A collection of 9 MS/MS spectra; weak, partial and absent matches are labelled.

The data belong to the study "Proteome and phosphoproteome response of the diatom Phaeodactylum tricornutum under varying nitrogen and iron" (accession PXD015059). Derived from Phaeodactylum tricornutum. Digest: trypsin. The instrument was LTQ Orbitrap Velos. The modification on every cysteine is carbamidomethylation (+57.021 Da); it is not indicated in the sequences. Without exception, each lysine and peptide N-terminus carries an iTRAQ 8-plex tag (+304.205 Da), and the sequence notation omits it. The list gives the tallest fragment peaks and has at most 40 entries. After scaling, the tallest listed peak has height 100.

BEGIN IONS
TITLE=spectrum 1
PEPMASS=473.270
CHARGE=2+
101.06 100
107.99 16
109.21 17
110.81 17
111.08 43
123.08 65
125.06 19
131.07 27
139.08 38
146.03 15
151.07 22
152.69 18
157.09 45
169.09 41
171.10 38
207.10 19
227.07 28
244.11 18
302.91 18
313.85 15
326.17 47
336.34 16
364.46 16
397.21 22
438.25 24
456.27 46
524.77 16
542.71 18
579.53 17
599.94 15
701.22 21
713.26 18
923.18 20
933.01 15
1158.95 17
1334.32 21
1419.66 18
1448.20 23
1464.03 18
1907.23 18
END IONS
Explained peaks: nothing assigned
Potential peptides: none found

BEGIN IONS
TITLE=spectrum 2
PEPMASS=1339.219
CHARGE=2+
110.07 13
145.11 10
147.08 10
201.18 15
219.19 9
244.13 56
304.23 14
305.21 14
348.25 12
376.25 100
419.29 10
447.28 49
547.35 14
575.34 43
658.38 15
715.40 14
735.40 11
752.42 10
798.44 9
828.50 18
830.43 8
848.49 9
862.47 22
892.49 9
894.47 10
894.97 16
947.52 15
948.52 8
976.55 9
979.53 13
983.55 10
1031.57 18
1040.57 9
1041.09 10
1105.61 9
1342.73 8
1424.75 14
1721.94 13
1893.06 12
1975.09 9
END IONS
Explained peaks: nothing assigned
Potential peptides: not identified

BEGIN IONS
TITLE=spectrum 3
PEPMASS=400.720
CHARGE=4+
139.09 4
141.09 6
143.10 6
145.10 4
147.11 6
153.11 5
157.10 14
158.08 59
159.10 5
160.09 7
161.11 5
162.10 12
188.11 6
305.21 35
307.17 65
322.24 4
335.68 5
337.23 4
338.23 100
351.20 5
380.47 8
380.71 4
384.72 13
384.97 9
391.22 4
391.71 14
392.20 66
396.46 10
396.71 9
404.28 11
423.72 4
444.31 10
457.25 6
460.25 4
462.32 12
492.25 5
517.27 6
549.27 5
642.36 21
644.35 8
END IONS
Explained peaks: y5 (642.36); y7++ +GM[+15.9949] (423.72); y8++ +H (492.25); y9++ +N (549.27); b1 +V (404.28); y8-CH4SO++ (460.25); y9-CH4SO++ (517.27); precursor-CH4SO++++ (384.72); precursor-NH3++++ (396.46); precursor-CH4SO++++ isotope (384.97); precursor-NH3++++ isotope (396.71)
Potential peptides:
  VVNHGM[+15.9949]PDRVR [0.50]
  another sequence or form [0.50]

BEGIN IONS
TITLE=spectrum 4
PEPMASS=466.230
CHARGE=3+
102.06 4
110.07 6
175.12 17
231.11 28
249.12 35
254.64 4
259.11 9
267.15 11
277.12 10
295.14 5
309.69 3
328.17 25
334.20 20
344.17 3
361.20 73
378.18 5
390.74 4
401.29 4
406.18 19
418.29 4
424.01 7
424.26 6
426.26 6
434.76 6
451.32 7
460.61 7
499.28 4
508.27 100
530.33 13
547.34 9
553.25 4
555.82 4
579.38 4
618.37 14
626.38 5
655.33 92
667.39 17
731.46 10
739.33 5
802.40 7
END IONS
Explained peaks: nothing assigned
Potential peptides: unknown

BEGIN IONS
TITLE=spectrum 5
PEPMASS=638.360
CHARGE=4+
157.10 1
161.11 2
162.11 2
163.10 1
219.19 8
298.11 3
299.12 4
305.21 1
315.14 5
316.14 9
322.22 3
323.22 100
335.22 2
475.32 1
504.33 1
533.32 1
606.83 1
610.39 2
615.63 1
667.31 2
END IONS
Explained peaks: nothing assigned
Potential peptides: unassigned

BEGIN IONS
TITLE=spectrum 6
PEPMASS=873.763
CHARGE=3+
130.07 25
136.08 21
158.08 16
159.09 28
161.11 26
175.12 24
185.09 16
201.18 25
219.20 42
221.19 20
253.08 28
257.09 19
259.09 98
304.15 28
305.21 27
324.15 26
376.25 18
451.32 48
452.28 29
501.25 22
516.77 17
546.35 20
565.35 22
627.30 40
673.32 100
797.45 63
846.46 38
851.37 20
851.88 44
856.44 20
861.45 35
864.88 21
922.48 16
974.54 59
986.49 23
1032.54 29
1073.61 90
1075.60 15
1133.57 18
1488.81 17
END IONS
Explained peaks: y3 +PST (304.15); y6 +PPE (627.30); b1 +A (376.25); b3 +GL (546.35); b6 +DGQ (846.46); b7 +W (1032.54); b8 +T (1133.57); imm. W (159.09)
Potential peptides:
  AGLDGQWTQVSTVEDTPPEPST [0.90]
Modified residues: only the fixed ones
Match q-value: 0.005
Protein match: Uncharacterized protein (Sec13, B7FQT0)
Order taken from the database: G2-L3, D4-Q6, Q9-T16, P17-E19, P20-T22

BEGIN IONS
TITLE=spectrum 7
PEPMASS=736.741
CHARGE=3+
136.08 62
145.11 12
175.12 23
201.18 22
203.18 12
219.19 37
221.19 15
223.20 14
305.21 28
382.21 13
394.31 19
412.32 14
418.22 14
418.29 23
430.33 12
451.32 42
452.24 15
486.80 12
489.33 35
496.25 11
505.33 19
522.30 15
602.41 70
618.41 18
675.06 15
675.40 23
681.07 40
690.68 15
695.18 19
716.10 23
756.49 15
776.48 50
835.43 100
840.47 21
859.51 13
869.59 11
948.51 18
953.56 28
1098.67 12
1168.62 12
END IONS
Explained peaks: y1 +R (175.12); y4 +FSL (522.30); y7 +PTD (835.43); y7++ (418.22); y8 +I (948.51); b1 +L (418.29); b2 +A (489.33); b3 +L (602.41); b5 +PG (756.49); internal PGLN (382.21); internal PGLNN (496.25); imm. Y (136.08); cleaved tag (305.21)
Potential peptides:
  LALPGLNNYIPTDFSLR [0.90]
Modified residues: only the fixed ones
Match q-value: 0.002
Protein match: Insulysin (PHATRDRAFT_267, B7G514)
Order taken from the database: P4-G5, L6-Y9, P11-D13, F14-L16

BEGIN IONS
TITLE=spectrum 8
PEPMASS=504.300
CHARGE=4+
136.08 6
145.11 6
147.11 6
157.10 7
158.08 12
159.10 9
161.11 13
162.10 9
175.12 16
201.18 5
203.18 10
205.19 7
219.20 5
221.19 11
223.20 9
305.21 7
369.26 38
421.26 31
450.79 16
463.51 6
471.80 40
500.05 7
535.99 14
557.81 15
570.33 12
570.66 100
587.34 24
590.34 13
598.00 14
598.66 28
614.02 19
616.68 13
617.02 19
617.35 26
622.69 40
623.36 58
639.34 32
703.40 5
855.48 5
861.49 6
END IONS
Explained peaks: y1 +R (175.12); y4++ +KYA (421.26); y7++ +SAD (557.81); y8++ +Y (639.34); b1++ +K (369.26); b2++ +Y (450.79); b5++ +SAD (587.34); b6+++ +K (535.99); b7+++ +Y (590.34); b8+++ +A (614.02); precursor-NH3++++ (500.05); imm. Y (136.08); cleaved tag (305.21)
Potential peptides:
  KYSADKYAR [0.75]
  another sequence or form [0.25]

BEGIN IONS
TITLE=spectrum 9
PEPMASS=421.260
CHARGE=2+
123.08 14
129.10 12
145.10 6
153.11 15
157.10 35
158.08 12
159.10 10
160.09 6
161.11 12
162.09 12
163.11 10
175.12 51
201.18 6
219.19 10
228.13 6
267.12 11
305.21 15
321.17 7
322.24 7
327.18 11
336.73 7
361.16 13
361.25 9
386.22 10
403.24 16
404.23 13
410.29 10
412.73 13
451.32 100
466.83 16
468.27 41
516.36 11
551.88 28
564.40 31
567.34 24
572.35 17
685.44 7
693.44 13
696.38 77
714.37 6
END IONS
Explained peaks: nothing assigned
Potential peptides: unknown